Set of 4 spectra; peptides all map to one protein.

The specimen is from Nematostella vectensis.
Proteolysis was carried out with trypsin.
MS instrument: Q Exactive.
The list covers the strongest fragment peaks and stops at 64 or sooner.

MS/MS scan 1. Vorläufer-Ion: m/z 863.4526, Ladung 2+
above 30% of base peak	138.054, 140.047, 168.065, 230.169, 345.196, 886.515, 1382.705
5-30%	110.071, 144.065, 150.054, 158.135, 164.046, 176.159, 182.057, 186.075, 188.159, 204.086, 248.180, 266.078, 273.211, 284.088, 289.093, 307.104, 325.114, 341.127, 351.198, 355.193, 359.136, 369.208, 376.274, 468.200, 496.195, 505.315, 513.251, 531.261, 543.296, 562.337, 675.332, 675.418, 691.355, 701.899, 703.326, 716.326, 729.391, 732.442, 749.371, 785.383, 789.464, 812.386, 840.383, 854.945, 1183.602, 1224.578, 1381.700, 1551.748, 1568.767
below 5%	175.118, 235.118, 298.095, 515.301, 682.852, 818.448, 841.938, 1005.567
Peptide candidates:
1) [TMT6plex]-DPTC[Carbamidomethyl]HPGGLGEK[TMT6plex] [99%]
Peak annotations:
| m/z | ion |
|---|---|
| 376.27 | y1 |
| 505.32 | y2 |
| 562.34 | y3 |
| 675.42 | y4 |
| 732.44 | y5 |
| 789.46 | y6 |
| 886.52 | y7 |
| 1183.60 | y9 |
| 1381.70 | y11 |
| 691.36 | y11^2 |
| 345.20 | b1 |
| 543.30 | b3 |
| 703.33 | b4 |
| 840.38 | b5 |
| 1005.57 | y8-H2O |
| 515.30 | a3 |
| 675.33 | a4 |
| 812.39 | a5 |
| 341.13 | internal PTC[Carbamidomethyl]-H2O |
| 359.14 | internal PTC[Carbamidomethyl] |
| 496.20 | internal PTC[Carbamidomethyl]H |
| 110.07 | immonium H |
| 230.17 | tag ion |

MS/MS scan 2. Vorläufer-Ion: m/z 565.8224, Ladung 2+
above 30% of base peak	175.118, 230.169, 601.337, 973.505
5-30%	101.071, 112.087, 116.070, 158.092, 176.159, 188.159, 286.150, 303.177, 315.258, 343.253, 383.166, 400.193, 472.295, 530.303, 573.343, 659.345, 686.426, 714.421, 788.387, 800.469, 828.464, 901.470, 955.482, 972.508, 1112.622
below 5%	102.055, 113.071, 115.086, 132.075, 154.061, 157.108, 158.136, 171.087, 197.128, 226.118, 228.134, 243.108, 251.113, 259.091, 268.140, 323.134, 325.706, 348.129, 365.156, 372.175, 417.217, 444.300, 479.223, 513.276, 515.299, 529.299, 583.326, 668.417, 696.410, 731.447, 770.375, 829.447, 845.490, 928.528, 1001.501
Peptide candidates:
1) [TMT6plex]-LEELNQR [99%]
Peak annotations:
| m/z | ion |
|---|---|
| 175.12 | y1 |
| 303.18 | y2 |
| 417.22 | y3 |
| 530.30 | y4 |
| 659.35 | y5 |
| 788.39 | y6 |
| 343.25 | b1 |
| 472.30 | b2 |
| 601.34 | b3 |
| 714.42 | b4 |
| 828.46 | b5 |
| 157.11 | y1-H2O |
| 158.09 | y1-NH3 |
| 286.15 | y2-NH3 |
| 400.19 | y3-NH3 |
| 513.28 | y4-NH3 |
| 770.38 | y6-H2O |
| 583.33 | b3-H2O |
| 696.41 | b4-H2O |
| 315.26 | a1 |
| 444.30 | a2 |
| 573.34 | a3 |
| 686.43 | a4 |
| 800.47 | a5 |
| 228.13 | internal LN |
| 243.11 | internal NQ |
| 259.09 | internal EE |
| 372.18 | internal EEL |
| 101.07 | immonium Q |
| 102.06 | immonium E |
| 112.09 | immonium R-NH3 |
| 230.17 | tag ion |

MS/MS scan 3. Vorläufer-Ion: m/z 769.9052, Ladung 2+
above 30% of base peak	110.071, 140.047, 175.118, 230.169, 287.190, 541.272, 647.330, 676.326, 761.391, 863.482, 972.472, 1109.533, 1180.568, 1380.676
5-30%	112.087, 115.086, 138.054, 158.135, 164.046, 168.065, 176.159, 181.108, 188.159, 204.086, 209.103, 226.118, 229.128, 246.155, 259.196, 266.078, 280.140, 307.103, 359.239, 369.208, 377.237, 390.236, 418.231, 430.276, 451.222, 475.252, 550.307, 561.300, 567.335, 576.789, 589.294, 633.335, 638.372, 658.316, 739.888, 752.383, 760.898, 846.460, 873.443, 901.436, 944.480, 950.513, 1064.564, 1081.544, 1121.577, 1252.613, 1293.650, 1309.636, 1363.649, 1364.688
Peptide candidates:
1) [TMT6plex]-GMGNSPQAHALAR [99%]
Peak annotations:
| m/z | ion |
|---|---|
| 175.12 | y1 |
| 246.16 | y2 |
| 359.24 | y3 |
| 430.28 | y4 |
| 567.34 | y5 |
| 638.37 | y6 |
| 863.48 | y8 |
| 950.51 | y9 |
| 1064.56 | y10 |
| 1121.58 | y11 |
| 1252.61 | y12 |
| 287.19 | b1 |
| 418.23 | b2 |
| 475.25 | b3 |
| 589.29 | b4 |
| 676.33 | b5 |
| 901.44 | b7 |
| 972.47 | b8 |
| 1109.53 | b9 |
| 1180.57 | b10 |
| 1293.65 | b11 |
| 647.33 | b11^2 |
| 1364.69 | b12 |
| 229.13 | y2-NH3 |
| 550.31 | y5-NH3 |
| 846.46 | y8-NH3 |
| 658.32 | b5-H2O |
| 259.20 | a1 |
| 390.24 | a2 |
| 561.30 | a4 |
| 873.44 | a7 |
| 944.48 | a8 |
| 1081.54 | a9 |
| 760.90 | parent-H2O^2 |
| 761.39 | parent-NH3^2 |
| 181.11 | internal AH-CO |
| 209.10 | internal AH |
| 226.12 | internal PQ |
| 280.14 | internal AHA |
| 110.07 | immonium H |
| 112.09 | immonium R-NH3 |
| 230.17 | tag ion |

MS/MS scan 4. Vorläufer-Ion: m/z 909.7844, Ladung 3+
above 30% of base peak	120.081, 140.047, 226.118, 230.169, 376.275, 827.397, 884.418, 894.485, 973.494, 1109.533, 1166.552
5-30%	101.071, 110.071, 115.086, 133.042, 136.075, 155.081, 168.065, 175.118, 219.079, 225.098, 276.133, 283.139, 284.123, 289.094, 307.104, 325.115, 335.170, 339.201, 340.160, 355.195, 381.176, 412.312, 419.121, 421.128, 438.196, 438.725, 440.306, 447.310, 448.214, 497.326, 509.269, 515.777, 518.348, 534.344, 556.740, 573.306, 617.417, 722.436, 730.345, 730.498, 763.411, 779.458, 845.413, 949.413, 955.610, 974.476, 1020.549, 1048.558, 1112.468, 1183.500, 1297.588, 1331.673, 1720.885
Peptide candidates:
1) [TMT6plex]-EVDSC[Carbamidomethyl]EYAM[Oxidation]AQENPQLVAAK[TMT6plex] [99%]
Peak annotations:
| m/z | ion |
|---|---|
| 376.28 | y1 |
| 447.31 | y2 |
| 518.35 | y3 |
| 617.42 | y4 |
| 730.50 | y5 |
| 955.61 | y7 |
| 573.31 | b3 |
| 949.41 | b6 |
| 1112.47 | b7 |
| 1183.50 | b8 |
| 101.07 | immonium Q |
| 133.04 | immonium C(cam) |
| 136.08 | immonium Y |
| 230.17 | tag ion |

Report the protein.
Vinculin (NEMVEDRAFT_v1g245872, A7SKI3).

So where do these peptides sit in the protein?
DPTCHPGGLGEK (282-293), GMGNSPQAHALAR (451-463), LEELNQR (469-475), EVDSCEYAMAQENPQLVAAK (623-642).

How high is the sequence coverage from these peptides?
52 of the 901 residues, or 6%.